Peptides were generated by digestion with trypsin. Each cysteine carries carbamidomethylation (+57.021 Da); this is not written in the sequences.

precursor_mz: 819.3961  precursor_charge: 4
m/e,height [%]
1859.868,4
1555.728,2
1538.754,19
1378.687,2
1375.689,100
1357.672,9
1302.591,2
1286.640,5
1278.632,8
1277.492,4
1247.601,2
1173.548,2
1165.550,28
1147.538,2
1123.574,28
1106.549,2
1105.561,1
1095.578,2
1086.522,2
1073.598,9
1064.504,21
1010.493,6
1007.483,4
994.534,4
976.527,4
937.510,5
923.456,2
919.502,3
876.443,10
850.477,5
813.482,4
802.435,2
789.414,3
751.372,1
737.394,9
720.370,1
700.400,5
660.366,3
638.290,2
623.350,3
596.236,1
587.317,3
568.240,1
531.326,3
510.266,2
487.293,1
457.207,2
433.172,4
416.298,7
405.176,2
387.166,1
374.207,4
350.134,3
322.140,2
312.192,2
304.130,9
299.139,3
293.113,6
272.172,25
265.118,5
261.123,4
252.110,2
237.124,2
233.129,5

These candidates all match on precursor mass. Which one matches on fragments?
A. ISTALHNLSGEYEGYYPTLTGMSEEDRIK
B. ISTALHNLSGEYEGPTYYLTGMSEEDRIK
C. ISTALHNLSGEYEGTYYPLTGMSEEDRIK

Answer C: ISTALHNLSGEYEGTYYPLTGMSEEDRIK. Matched b and y ion counts: 17 for A, 17 for B and 19 for C.

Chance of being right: 0.98
Fragment assignments:
  233.129 internal YP-CO
  237.124 internal TY-CO
  252.110 internal HN
  261.123 internal YP
  265.118 internal TY
  293.113 internal EY
  304.130 internal GTY-H2O
  312.192 internal PLT
  322.140 internal GTY
  350.134 internal GEY
  374.207 internal YPL
  416.298 y3+
  531.326 y4+
  623.350 b6+
  660.366 y5+
  720.370 b7-NH3+
  737.394 b7+
  789.414 y6+
  850.477 b8+
  876.443 y7+
  919.502 b9-H2O+
  937.510 b9+
  976.527 b10-H2O+
  994.534 b10+
  1007.483 y8+
  1064.504 y9+
  1095.578 a11+
  1105.561 b11-H2O+
  1106.549 b11-NH3+
  1123.574 b11+
  1147.538 y10-H2O+
  1165.550 y10+
  1278.632 y11+
  1286.640 b12+
  1357.672 y12-H2O+
  1375.689 y12+
  1538.754 y13+
  1555.728 b15-H2O+
  1859.868 y16+